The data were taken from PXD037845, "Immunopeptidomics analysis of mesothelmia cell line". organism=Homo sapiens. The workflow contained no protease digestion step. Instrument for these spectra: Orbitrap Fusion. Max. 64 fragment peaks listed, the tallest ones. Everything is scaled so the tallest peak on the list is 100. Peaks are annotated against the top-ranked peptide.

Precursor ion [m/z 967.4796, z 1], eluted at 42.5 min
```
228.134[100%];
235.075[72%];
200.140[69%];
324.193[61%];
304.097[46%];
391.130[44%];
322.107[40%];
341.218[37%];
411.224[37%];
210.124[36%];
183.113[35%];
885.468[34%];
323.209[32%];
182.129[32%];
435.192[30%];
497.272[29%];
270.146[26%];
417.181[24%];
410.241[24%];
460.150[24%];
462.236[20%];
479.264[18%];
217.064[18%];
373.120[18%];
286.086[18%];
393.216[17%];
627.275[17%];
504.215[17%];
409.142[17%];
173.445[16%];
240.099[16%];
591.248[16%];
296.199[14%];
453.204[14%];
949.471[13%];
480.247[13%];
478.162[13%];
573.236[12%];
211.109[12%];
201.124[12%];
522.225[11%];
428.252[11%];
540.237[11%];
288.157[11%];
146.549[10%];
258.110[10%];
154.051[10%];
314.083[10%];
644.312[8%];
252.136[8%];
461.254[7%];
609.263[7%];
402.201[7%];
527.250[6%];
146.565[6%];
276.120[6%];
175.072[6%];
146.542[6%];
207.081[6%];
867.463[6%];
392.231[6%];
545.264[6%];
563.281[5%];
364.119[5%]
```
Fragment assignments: 200.140 -> a2; 201.124 -> y2-H2O; 228.134 -> b2; 288.157 -> y3-H2O; 304.097 -> internal SSM(ox)-H2O; 322.107 -> internal SSM(ox); 341.218 -> b3; 409.142 -> internal SSM(ox)S; 410.241 -> b4-H2O; 411.224 -> b4-NH3; 428.252 -> b4; 435.192 -> y4-H2O; 453.204 -> y4; 497.272 -> b5-H2O; 522.225 -> y5-H2O; 540.237 -> y5; 609.263 -> y6-H2O; 627.275 -> y6; 644.312 -> b6-H2O; 949.471 -> precursor-H2O
Best candidate: QVISSM(ox)SSL, probability 0.99
Modified residues: oxidation on M6
Formula: C39H70N10O16S
Backbone bonds with an ion: 4 of 8
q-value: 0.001
Precursor neutral mass: 966.472 Da
Stretches of unproven order: Q1-V2, M6-L9